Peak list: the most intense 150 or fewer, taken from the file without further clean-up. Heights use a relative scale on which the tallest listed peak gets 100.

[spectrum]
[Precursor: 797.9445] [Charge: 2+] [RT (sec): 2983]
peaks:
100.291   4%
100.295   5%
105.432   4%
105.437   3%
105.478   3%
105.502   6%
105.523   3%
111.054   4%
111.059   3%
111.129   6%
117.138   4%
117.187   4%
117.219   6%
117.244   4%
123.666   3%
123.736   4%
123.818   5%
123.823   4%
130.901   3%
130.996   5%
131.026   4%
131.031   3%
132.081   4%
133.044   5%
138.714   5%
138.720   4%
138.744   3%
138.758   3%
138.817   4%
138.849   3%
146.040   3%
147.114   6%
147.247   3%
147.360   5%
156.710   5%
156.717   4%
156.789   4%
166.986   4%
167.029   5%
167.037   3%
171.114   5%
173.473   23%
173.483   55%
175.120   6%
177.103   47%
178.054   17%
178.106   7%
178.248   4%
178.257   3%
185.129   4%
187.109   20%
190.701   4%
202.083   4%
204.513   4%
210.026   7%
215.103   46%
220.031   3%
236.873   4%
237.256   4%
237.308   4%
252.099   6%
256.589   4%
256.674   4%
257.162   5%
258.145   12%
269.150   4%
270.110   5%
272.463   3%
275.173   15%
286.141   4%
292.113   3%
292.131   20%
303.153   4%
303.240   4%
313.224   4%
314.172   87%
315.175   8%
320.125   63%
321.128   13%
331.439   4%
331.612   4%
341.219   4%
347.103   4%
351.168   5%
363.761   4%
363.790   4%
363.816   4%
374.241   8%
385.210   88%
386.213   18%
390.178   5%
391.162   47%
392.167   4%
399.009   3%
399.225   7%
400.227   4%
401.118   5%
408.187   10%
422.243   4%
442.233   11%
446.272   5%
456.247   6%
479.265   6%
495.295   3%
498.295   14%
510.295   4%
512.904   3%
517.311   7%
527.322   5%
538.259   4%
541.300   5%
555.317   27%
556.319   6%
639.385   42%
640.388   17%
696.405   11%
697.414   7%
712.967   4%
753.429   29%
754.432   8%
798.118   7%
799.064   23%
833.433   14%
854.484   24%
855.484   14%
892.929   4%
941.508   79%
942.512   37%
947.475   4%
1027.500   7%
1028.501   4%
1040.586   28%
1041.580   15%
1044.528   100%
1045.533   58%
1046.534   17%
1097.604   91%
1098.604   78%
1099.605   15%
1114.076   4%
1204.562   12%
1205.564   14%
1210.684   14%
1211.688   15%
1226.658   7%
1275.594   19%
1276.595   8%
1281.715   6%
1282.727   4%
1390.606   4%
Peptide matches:
1. DVVAIGVSTGGPPAVQK [0.99]
Modifications: none
Calculated mass: 1593.8726 Da
Error: +1.1 ppm
Backbone bonds with an ion: 13 of 16
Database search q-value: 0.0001
Residues whose order the peaks leave open: D1-V2, P12-A14
What each peak is:
- 1097.604: y12
- 385.210: b4
- 314.172: b3
- 941.508: y10
- 1098.604: y12 isotope
- 215.103: b2
- 639.385: y6
- 942.512: y10 isotope
- 753.429: y8
- 1040.586: y11
- 555.317: b6
- 854.484: y9
- 187.109: a2
- 386.213: b4 isotope
- 640.388: y6 isotope
- 1211.688: y13 isotope
- 1099.605: y12 2nd isotope
- 275.173: y2
- 498.295: b5
- 855.484: y9 isotope
- 1210.684: y13
- 258.145: y2-NH3
- 696.405: y7
- 754.432: y8 isotope
- 315.175: b3 isotope
- 374.241: y3
- 697.414: y7 isotope
- 1281.715: y14
- 147.114: y1
- 556.319: b6 isotope
- 171.114: VA internal
- 527.322: a6
- 257.162: y2-H2O
- 1282.727: y14 isotope
- 341.219: VAIG internal
- 185.129: AI internal

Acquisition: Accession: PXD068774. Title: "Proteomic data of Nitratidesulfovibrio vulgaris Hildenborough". Sample origin: Nitratidesulfovibrio vulgaris str. Hildenborough. Sample conditions: strain: Hildenborough DSM 644; material: whole cell pellet; treatment: no sulfamethoxazole; dose: 0 µM; medium: hydrogen, acetate, sulfate; time: day 31, late stationary phase; extract: tryptic digest of crude extract. Cleaved with trypsin. Peptides were fragmented with HCD and the spectra were recorded on Orbitrap Fusion.